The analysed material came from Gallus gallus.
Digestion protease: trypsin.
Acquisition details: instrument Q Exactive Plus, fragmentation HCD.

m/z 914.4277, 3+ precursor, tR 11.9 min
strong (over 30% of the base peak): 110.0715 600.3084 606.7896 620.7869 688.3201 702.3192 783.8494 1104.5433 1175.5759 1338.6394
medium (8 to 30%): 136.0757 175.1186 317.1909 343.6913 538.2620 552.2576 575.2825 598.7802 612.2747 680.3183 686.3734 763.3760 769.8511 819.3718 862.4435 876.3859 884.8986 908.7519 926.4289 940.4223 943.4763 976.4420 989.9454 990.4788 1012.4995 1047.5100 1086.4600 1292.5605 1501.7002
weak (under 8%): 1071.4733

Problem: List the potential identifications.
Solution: (tmt)-QRGDEQC(cam)HYYAGGQVYPGEAAR
Assignment confidence: 99%

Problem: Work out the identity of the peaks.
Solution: 175.12: y1, 317.19: y3, 600.31: y6, 763.38: y7, 862.44: y8, 1047.51: y10, 1104.54: y11, 1175.58: y12, 1338.64: y13, 1501.70: y14, 686.37: b4, 343.69: b4^2, 943.48: b6, 552.26: b7^2, 620.79: b8^2, 702.32: b9^2, 783.85: b10^2, 819.37: b11^2, 876.39: b13^2, 940.42: b14^2, 989.95: b15^2, 1071.47: b16^2, 612.27: b8-17^2, 908.75: prec-17^3, 110.07: immonium H, 136.08: immonium Y